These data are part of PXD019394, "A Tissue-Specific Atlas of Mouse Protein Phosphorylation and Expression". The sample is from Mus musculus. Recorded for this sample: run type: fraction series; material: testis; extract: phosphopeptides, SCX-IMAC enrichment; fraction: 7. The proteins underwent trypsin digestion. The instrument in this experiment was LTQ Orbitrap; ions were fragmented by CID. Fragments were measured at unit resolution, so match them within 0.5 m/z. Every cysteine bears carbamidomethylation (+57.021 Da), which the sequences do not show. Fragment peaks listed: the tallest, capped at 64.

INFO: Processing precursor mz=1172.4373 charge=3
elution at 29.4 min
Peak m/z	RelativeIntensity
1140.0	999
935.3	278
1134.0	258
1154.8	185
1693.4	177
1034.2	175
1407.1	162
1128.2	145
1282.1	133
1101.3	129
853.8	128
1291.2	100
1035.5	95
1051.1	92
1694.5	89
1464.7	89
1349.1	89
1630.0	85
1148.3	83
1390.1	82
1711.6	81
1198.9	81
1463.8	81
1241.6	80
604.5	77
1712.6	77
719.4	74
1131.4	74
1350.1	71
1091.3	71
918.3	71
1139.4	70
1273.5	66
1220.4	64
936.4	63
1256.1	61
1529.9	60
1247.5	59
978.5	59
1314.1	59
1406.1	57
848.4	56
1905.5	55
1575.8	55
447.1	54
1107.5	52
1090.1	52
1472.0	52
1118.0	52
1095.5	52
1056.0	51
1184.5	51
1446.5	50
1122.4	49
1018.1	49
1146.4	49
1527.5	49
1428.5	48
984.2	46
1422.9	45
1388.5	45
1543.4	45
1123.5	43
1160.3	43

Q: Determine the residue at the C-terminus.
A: Lysine, symbol K.

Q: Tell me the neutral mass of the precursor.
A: The expression (m/z − 1.00728) × 3 evaluates to 3514.290 Da.

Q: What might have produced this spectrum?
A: EQAEMDDADNS[Phospho]EKS[Phospho]VNEENGEVSEDQSQNK
Match probability: 0.99

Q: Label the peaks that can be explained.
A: y5 = 604.5, y6 +D = 719.4, y7 +E = 848.4, y8 +S = 935.3, y9 +V = 1034.2, y11 +GE = 1220.4, y13 +EN = 1463.8, y15^2 +NE = 853.8, y18^2 +KS[Phospho]V = 1051.1, y20^2 +S[Phospho]E = 1198.9, y21^2 +N = 1256.1, y23^2 +AD = 1349.1, y26^2 +MDD = 1529.9, y28^2 +AE = 1630.0, b13 = 1543.4, b19^2 = 1148.3, b21^2 +GE = 1241.6, b22^2 +V = 1291.2, y10-NH3 = 1146.4, b10-H2O = 1101.3, b15-H3PO4 = 1711.6, b19-H2O^2 = 1139.4, b20-H3PO4^2 = 1128.2, b22-H2O^2 = 1282.1, b24-H2O^2 = 1390.1, b26-H3PO4^2 = 1472.0, b14-NH3 or y29^2 = 1693.4, precursor-H3PO4^3 = 1140.0, y8+i = 936.4, b15-H3PO4+i = 1712.6

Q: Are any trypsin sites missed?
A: The chain stayed uncut after K13, which makes 1.

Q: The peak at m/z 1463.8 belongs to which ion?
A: The peak at m/z 1463.8 is y13: the last 13 residues (ENGEVSEDQSQNK), charge 1+.

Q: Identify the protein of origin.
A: Serine/threonine-protein kinase PRP4 homolog (Prp4k, Q61136), residues 11 to 40; it is shared, with other genes numbering 1.

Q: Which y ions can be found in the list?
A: y5, y6, y7, y8, y9, y11, y13, y15, y18, y20, y21, y23, y26 and y28.